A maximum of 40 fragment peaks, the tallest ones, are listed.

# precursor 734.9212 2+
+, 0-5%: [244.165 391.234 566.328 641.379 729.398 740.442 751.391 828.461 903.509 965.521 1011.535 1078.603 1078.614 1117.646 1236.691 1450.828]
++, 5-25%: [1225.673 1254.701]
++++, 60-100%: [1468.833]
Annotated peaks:
244.17	y2 +PK
391.23	y3 +F
641.38	y5 +HL
740.44	y6 +V
903.51	y7 +Y
1117.65	y8 +K(hib)
1254.70	y9 +H
566.33	b4
729.40	b5 +Y
828.46	b6 +V
965.52	b7 +H
1078.60	b8 +L
1225.67	b9 +F
1468.83	precursor
Putative IDs:
* TIHK(hib)YVHLFPK: 90%
Modified residues: hydroxyisobutyrylation on K4
Molecular formula: C72H109N17O16
Mass error: +2.7 ppm
Cleavages seen: 8 of 10
From protein: U5 small nuclear ribonucleoprotein 200 kDa helicase (Snrnp200, Q6P4T2)
Location: 1173-1183
Taxon: Mus musculus
Order taken from the database: T1-I2, P10-K11

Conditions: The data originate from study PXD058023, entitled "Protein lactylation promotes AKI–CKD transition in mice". The specimen is from Mus musculus. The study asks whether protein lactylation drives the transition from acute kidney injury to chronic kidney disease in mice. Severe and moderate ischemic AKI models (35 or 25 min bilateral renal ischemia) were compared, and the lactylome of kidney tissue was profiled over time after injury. Recorded for this sample: material: kidney. Cleaved with trypsin. MS used: timsTOF Pro. These are deconvoluted peaks, so an ion of higher charge, the precursor included, can appear at its 1+ m/z.